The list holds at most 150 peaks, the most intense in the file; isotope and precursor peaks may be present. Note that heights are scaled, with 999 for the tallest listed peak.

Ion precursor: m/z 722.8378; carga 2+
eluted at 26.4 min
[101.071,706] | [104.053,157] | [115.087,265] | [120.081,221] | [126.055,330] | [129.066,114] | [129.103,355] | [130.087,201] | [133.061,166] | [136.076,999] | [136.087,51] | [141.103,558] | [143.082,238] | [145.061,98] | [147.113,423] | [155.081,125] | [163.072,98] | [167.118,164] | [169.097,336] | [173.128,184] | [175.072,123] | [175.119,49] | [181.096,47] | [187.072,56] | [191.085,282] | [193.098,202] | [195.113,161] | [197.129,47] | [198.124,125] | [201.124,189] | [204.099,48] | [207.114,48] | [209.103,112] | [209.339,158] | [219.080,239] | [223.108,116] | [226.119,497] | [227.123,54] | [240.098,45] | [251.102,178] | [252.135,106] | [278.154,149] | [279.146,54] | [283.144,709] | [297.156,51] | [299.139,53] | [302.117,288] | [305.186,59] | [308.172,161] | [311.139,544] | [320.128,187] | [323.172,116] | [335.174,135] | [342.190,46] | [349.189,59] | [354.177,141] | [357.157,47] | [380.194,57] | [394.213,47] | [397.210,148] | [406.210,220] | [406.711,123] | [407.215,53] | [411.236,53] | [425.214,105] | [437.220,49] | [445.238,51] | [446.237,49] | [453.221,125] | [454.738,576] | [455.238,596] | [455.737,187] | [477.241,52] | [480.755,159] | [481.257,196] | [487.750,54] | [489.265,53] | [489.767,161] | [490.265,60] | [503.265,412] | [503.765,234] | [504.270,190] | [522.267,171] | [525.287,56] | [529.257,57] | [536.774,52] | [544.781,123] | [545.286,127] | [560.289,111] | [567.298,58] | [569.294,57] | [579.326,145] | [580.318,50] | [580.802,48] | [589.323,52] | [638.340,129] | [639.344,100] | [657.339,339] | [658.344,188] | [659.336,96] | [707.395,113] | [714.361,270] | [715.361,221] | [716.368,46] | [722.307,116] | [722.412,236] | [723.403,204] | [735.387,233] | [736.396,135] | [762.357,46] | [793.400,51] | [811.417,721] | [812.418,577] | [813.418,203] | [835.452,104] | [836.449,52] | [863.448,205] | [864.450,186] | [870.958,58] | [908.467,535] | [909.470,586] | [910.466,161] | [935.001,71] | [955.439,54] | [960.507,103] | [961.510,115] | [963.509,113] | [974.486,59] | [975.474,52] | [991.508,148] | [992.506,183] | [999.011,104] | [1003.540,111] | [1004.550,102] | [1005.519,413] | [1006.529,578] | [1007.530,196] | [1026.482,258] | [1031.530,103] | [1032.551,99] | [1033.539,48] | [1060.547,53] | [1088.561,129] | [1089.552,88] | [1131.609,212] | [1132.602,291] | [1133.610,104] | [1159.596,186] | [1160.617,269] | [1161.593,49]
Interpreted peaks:
ion	m/z
y1 +K	147.113
y3 +SY	397.210
y5 +TA	569.294
y8 +EEQ	955.439
y9 +A	1026.482
b2 +SM	219.080
b3 +T	320.128
y1-H2O	129.103
y1-NH3	130.087
b3-H2O	302.117
a2	191.085
immonium Q	101.071
immonium M	104.053
immonium Y	136.076
Hits:
1) SMTVAEEQTASYK: 99%
Elemental formula: C60H97N15O24S
Calculated monoisotopic mass: 1443.6552 Da
Explained intensity: 16%
Bonds covered: 7 of 12
Protein match: Microtubule-associated protein (MAP4, A0ABI8AQW4)
Protein positions: 353-365
Organism: Felis catus
Neutral mass: 1443.661 Da
Another precursor seems to contribute: APQQGRPPQAQPPPGPGPAGMK (3+, m/z 722.04): b2 169.097, y2 278.154, b3 297.156, y3 335.174, y4 406.210, b4 425.214, y5 503.265, y6 560.289, b6 638.340, y7 657.339, y8 714.361, b7 735.387, y9 811.417, y10 908.467, b9 960.507, y11 1005.519, b11 1159.596

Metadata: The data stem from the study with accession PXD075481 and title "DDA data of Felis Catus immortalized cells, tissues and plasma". Sample: Felis catus. Sample details: material: brain tissue; health: healthy. Proteins were cut into peptides with trypsin. These are HCD spectra acquired on Q Exactive HF.